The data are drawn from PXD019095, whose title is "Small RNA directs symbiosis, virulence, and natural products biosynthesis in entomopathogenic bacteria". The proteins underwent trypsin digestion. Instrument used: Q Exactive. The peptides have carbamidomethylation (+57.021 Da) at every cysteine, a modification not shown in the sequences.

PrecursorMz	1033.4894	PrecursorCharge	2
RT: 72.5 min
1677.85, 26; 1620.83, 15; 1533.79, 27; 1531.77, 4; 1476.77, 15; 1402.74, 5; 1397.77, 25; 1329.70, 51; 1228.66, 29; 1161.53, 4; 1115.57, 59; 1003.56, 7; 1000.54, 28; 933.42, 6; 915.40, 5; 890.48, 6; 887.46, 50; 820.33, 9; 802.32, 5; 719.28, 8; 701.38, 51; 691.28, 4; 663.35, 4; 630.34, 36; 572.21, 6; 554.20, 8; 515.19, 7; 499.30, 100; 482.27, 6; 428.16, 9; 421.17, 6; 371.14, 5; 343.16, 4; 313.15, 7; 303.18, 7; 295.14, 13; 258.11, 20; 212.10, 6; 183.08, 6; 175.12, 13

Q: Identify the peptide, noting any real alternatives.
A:
* EAGMGSGFTIDLWAMPVQR - probable

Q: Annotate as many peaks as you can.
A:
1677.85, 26 y15; 1620.83, 15 y14; 1533.79, 27 y13; 1531.77, 4 ?; 1476.77, 15 y12; 1402.74, 5 ?; 1397.77, 25 ?; 1329.70, 51 y11; 1228.66, 29 y10; 1161.53, 4 b12-H2O; 1115.57, 59 y9; 1003.56, 7 ?; 1000.54, 28 y8; 933.42, 6 ?; 915.40, 5 ?; 890.48, 6 ?; 887.46, 50 y7; 820.33, 9 b9-H2O; 802.32, 5 ?; 719.28, 8 b8-H2O; 701.38, 51 y6; 691.28, 4 ?; 663.35, 4 ?; 630.34, 36 y5; 572.21, 6 b7-H2O; 554.20, 8 ?; 515.19, 7 b6-H2O; 499.30, 100 y4; 482.27, 6 y4-NH3; 428.16, 9 b5-H2O; 421.17, 6 ?; 371.14, 5 b4-H2O; 343.16, 4 ?; 313.15, 7 ?; 303.18, 7 y2; 295.14, 13 ?; 258.11, 20 b3; 212.10, 6 ?; 183.08, 6 b2-H2O; 175.12, 13 y1

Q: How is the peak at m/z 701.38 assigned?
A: The ion y6 gives the peak at m/z 701.38; it corresponds to the last 6 residues (AMPVQR), charge 1+.

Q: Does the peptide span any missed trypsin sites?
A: No missed sites.

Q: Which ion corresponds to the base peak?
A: m/z 499.30 is due to y4, that is, the last 4 residues (PVQR), charge 1+.

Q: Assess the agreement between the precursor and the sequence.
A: Using the theoretical m/z of 1033.4953, one obtains an error of -5.7 ppm.